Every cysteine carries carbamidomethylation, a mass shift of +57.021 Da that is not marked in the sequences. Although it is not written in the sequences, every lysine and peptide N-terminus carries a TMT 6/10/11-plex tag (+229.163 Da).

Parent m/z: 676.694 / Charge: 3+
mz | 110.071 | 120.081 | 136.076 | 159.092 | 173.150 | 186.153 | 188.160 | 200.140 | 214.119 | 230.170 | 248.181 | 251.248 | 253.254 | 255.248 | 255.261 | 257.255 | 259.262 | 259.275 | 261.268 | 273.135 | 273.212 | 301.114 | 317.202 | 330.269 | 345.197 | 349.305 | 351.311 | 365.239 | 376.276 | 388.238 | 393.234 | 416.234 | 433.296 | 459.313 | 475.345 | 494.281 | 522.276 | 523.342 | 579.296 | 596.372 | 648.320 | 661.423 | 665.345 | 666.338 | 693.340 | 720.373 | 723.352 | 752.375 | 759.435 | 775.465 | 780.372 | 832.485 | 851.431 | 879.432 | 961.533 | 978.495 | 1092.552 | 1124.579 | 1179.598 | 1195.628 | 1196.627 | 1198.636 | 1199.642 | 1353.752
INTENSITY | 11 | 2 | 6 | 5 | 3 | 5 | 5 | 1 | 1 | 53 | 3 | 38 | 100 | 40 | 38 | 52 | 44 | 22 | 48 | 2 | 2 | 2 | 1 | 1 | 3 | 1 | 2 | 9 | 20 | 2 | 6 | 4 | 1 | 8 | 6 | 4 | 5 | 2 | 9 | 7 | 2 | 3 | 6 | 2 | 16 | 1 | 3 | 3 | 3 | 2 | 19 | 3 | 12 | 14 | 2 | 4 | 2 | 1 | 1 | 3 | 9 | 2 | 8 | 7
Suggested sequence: DAYSGGVVNLYHM(+15.99)K
Estimated confidence: strong
Theoretical neutral mass: 2027.0552 Da; Cleavages seen: 8 of 13; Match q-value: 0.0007; Taxon: Mytilus galloprovincialis; Observed mass: 2027.060 Da; Order not shown by the fragments: S4-G5, V8-N9, L10-M13
Ions assigned: 376.276 -> y1, 345.197 -> b1, 416.234 -> b2, 579.296 -> b3, 723.352 -> b5, 780.372 -> b6, 879.432 -> b7, 1092.552 -> b9, 459.313 -> y2-CH4SO, 596.372 -> y3-CH4SO, 759.435 -> y4-CH4SO, 648.320 -> b4-H2O, 317.202 -> a1, 388.238 -> a2, 752.375 -> a6, 110.071 -> immonium H, 136.076 -> immonium Y, 230.170 -> whole tag
Likely interfering peptide: YEGNWVK/2 at m/z 677.38, with 475.345 -> y2, 522.276 -> b2, 661.423 -> y3, 693.340 -> b4, 775.465 -> y4, 832.485 -> y5, 961.533 -> y6

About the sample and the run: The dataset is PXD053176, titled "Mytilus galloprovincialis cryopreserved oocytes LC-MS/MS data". The analysed material came from Mytilus galloprovincialis. Conditions of this sample: material: oocytes; multiplexed conditions: seawater control, DMSO 1.5 M, ethylene glycol 1.5 M, each cryoprotectant with flash freezing or monitored slow freezing; fraction: 5. enzyme=trypsin. The mass spectrometer was LTQ Orbitrap Elite.